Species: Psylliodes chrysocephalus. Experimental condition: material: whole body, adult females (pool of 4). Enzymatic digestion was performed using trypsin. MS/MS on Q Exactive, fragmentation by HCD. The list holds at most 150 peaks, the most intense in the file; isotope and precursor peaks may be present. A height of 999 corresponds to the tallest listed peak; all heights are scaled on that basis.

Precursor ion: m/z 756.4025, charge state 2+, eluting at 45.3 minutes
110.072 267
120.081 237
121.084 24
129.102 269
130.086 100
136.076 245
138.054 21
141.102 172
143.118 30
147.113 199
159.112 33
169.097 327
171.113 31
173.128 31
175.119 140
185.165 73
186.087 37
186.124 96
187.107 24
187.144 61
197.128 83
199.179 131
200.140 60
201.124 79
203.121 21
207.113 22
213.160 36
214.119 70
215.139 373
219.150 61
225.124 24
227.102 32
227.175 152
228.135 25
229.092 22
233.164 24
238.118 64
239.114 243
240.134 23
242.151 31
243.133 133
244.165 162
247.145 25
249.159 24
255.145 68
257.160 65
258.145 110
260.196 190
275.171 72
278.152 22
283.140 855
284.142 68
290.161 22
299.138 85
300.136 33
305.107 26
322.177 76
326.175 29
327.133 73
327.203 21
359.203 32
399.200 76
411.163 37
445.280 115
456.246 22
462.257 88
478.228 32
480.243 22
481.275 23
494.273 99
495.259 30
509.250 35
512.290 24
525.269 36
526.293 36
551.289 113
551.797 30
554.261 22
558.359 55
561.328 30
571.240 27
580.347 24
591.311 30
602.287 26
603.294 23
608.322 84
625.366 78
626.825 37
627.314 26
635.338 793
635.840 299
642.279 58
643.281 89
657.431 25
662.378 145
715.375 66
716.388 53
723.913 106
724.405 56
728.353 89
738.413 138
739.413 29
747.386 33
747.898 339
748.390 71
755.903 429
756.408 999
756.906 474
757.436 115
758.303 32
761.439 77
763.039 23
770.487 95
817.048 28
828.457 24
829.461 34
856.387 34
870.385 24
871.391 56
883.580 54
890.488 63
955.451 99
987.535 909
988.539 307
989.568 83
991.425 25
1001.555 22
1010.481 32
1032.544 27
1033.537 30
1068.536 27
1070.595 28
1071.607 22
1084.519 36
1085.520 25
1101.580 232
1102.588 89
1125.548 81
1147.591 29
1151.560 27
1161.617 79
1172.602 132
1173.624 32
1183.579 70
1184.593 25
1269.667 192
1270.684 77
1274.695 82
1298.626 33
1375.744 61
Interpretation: ELPANPEVTVSDLK
Reliability: 0.99
Alternatives: none
Monoisotopic mass: 1510.7879 Da; Precursor mass error: +1.7 ppm; Matched intensity: 41%; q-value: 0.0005; Protein match: VWFC domain-containing protein (PSYICH_LOCUS3564, A0A9P0G9B8); Taxon: Psylliodes chrysocephalus; Neutral mass: 1510.790 Da; Order not fixed by the main ion series: E1-L2, S11-D12
Assignments: y1-H2O (129.102) | y1-NH3 (130.086) | y1 (147.113) | a2 (215.139) | b2-H2O (225.124) | b2 (243.133) | y2 (260.196) | PAN internal (283.140) | PAN internal isotope (284.142) | b3-H2O (322.177) | y4 (462.257) | y9++ (494.273) | b5 (525.269) | y10++ (551.289) | y5 (561.328) | y12-NH3++ (626.825) | y12++ (635.338) | y12++ isotope (635.840) | y6 (662.378) | precursor-H2O++ (747.386) | precursor-NH3++ (747.898) | y7 (761.439) | y8 (890.488) | y9 (987.535) | y9 isotope (988.539) | b10-H2O (1032.544) | y10 (1101.580) | y10 isotope (1102.588) | y11 (1172.602) | y12 (1269.667)